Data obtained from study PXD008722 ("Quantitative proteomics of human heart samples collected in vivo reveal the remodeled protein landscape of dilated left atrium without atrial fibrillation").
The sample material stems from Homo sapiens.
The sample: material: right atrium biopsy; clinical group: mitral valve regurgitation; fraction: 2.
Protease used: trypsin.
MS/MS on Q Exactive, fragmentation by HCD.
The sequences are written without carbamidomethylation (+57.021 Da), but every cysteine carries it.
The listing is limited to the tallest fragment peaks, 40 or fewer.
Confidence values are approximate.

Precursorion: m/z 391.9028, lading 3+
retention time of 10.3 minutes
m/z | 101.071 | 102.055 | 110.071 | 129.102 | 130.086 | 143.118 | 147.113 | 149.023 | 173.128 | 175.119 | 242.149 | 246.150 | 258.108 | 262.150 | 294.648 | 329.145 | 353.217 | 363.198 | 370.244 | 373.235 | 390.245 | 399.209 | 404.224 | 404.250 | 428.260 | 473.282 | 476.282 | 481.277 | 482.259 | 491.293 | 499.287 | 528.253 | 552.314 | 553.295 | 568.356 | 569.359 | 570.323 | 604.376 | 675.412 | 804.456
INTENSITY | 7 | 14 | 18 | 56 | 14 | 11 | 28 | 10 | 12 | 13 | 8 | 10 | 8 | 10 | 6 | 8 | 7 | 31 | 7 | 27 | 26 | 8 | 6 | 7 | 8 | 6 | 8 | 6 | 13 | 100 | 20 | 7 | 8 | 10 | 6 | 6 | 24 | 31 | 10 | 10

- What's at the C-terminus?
  Lysine (K).

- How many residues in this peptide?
  The peptide is 10 residues long.

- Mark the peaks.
  147.11 y1, 390.25 y3, 491.29 y4, 246.15 y4^2+, 604.38 y5, 675.41 y6, 804.46 y7, 370.24 b3, 499.29 b4, 570.32 b5, 129.10 y1-H2O, 130.09 y1-NH3, 473.28 y4-H2O, 353.22 b3-NH3, 481.28 b4-H2O, 482.26 b4-NH3, 552.31 b5-H2O, 553.30 b5-NH3, 242.15 internal LQ, 258.11 internal QE, 329.15 internal QEA, 101.07 immonium Q, 102.06 immonium E

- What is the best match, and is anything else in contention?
  KLQEALTSRK
Reliability: secure

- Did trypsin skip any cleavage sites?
  2 missed: after K1 and R9.

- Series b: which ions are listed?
  b3, b4 and b5.

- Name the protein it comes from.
  Golgin subfamily B member 1 (GOLGB1, Q14789), residues 1179 to 1188.